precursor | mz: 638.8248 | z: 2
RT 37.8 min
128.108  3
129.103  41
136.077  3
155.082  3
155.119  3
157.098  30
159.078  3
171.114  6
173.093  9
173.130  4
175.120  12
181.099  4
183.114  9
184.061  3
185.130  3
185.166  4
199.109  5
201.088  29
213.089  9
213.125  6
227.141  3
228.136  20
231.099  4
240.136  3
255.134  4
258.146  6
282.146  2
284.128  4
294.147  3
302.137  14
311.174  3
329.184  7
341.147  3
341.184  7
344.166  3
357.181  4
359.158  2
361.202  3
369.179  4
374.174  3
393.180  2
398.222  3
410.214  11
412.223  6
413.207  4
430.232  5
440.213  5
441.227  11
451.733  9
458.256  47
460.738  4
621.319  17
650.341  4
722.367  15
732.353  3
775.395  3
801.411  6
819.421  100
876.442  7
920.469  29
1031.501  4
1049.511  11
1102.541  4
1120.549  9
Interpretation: GVAETPTYPWR
Confidence: 99%
Matched intensity: 79%; Cleavages seen: 9 of 10; Protein: Tumor necrosis factor receptor superfamily member 6B (TNFRSF6B, O95407); Protein's organism: Homo sapiens; Residues the ladder does not order: G1-V2
Annotated peaks: a2 at 129.103, immonium Y at 136.077, b2 at 157.098, int. VA at 171.114, int. AE-28 at 173.093, y1 at 175.120, int. TP-18 at 181.099, int. TP at 199.109, int. AE at 201.088, int. ET-18 at 213.089, b3 at 228.136, int. ET at 231.099, int. AET-18 at 284.128, int. AET at 302.137, a4 at 329.184, b4 at 357.181, y2 at 361.202, y6^2 at 410.214, b5-18 at 440.213, y3-17 at 441.227, y7-18^2 at 451.733, y3 at 458.256, y7^2 at 460.738, y4 at 621.319, y5 at 722.367, y6-18 at 801.411, y6 at 819.421, y7 at 920.469, y8-18 at 1031.501, y8 at 1049.511, y9 at 1120.549

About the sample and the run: Sample organism: Homo sapiens. Protease used: trypsin. Acquired with HCD fragmentation.